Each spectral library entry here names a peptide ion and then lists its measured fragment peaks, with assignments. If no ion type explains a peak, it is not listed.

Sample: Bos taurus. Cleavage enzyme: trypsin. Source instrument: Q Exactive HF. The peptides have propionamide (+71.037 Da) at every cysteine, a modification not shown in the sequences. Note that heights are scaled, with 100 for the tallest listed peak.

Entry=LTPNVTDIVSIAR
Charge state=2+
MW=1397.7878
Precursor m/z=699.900
m=175.119;h=9 <y1>
m=184.108;h=9 <internal PN-28>
m=187.144;h=26 <a2>
m=212.103;h=95 <internal PN>
m=215.139;h=18 <b2>
m=246.155;h=7 <y2>
m=311.171;h=42 <internal PNV>
m=359.241;h=5 <y3>
m=412.217;h=13 <internal TPNV>
m=446.271;h=26 <y4>
m=527.244;h=14 <internal PNVTD>
m=545.340;h=29 <y5>
m=583.830;h=7 <y11-18^2>
m=584.324;h=13 <y11-17^2>
m=592.835;h=99 <y11^2>
m=640.326;h=5 <internal PNVTDI>
m=643.358;h=4 <y12^2>
m=658.424;h=27 <y6>
m=773.449;h=39 <y7>
m=874.498;h=100 <y8>
m=973.566;h=50 <y9>
m=1087.607;h=27 <y10>
m=1184.662;h=36 <y11>
Probability correct: 0.99

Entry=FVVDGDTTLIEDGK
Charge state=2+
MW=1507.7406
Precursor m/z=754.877
m=120.081;h=51 <immonium F>
m=129.102;h=16 <y1-18>
m=147.113;h=17 <y1>
m=173.056;h=7 <internal DG>
m=204.134;h=16 <y2>
m=219.149;h=100 <a2>
m=247.144;h=69 <b2>
m=319.162;h=8 <y3>
m=561.289;h=11 <y5>
m=746.374;h=9 <prec-17^2>
m=775.424;h=11 <y7>
m=876.457;h=11 <y8>
m=1048.525;h=14 <y10>
m=1163.529;h=33 <y11>
m=1262.608;h=33 <y12>
Probability correct: 0.99